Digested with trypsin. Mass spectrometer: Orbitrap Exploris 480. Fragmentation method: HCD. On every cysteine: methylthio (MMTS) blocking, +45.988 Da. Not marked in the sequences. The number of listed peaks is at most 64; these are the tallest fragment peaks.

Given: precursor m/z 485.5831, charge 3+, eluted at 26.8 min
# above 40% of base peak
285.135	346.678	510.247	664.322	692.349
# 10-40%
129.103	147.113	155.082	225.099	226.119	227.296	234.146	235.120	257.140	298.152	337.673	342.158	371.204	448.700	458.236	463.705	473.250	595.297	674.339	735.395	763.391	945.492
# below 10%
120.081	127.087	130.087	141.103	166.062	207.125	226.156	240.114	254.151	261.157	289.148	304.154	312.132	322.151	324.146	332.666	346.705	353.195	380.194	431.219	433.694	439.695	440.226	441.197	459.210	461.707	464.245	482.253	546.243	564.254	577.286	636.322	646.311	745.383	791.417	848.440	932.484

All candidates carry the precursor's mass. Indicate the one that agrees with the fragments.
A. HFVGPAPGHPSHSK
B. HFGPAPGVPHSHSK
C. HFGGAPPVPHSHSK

The answer is B. Per candidate, the matched b and y ions number 8 for A, 19 for B and 14 for C.

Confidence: very high
Marked peaks:
692.349 y6
664.322 b7
510.247 b5
346.678 y6(2+)
285.135 b2
257.140 a2
458.236 y4
155.082 int(GP)
129.103 y1-18
763.391 b8
595.297 y5
945.492 y9
674.339 y6-18
235.120 int(PH)
298.152 y5(2+)
337.673 y6-18(2+)
735.395 a8
473.250 y9(2+)
342.158 b3
147.113 y1
371.204 y3
226.119 int(GPA)
234.146 y2
225.099 int(HS)
848.440 y8
254.151 int(PGV)
546.243 int(PHSHS)
482.253 a5
130.087 y1-17
636.322 a7
127.087 int(GP-28)
324.146 b3-18
646.311 b7-18
577.286 y5-18
304.154 b6(2+)
440.226 y4-18
459.210 int(PHSH)
332.666 b7(2+)
207.125 int(PH-28)
312.132 int(SHS)
289.148 y5-18(2+)
353.195 y3-18
464.245 y9-18(2+)
745.383 b8-18
120.081 F immonium
791.417 y7
322.151 int(PHS)